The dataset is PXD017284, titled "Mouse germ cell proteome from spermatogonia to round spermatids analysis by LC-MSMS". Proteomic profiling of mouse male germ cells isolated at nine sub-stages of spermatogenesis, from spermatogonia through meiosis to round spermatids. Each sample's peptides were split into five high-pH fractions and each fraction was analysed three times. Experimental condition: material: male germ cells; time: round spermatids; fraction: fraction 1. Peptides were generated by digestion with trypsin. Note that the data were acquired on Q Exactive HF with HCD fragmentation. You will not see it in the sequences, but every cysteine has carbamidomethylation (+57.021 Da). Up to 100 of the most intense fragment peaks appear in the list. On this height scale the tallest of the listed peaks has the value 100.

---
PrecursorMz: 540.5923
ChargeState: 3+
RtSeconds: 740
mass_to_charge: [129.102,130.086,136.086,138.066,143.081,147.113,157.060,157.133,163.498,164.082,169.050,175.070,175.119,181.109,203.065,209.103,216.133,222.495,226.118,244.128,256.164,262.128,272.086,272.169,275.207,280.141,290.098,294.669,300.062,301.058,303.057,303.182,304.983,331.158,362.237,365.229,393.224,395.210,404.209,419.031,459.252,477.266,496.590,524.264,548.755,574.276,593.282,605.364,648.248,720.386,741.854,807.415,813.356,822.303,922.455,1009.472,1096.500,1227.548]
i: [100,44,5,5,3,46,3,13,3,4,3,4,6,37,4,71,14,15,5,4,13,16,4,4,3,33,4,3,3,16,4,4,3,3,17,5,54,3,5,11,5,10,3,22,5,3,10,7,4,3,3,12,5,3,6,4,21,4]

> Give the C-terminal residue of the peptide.
Lysine, K.

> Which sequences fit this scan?
HAALMSSDSDKDSKK - very high

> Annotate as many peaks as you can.
- y1-H2O, 129.102
- y1-NH3, 130.086
- int AA, 143.081
- y1, 147.113
- int SS-H2O, 157.060
- int SS, 175.070
- a2, 181.109
- int SD, 203.065
- b2, 209.103
- int SK, 216.133
- int DK, 244.128
- int AAL, 256.164
- b3-H2O, 262.128
- int SSD-H2O, 272.086
- y2, 275.207
- b3, 280.141
- int SSD, 290.098
- y5-NH3^2+, 294.669
- y5^2+, 303.182
- int SDK, 331.158
- y3, 362.237
- a4, 365.229
- b4, 393.224
- y7-H2O^2+, 395.210
- y7^2+, 404.209
- y4-H2O, 459.252
- y4, 477.266
- b5, 524.264
- y10^2+, 548.755
- b6-H2O, 593.282
- y5, 605.364
- y6, 720.386
- y14^2+, 741.854
- y7, 807.415
- b8, 813.356
- y8, 922.455
- y9, 1009.472
- y10, 1096.500
- y11, 1227.548

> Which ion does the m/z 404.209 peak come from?
m/z 404.209, ion y7^2+, the last 7 residues (SDKDSKK), charge 2+.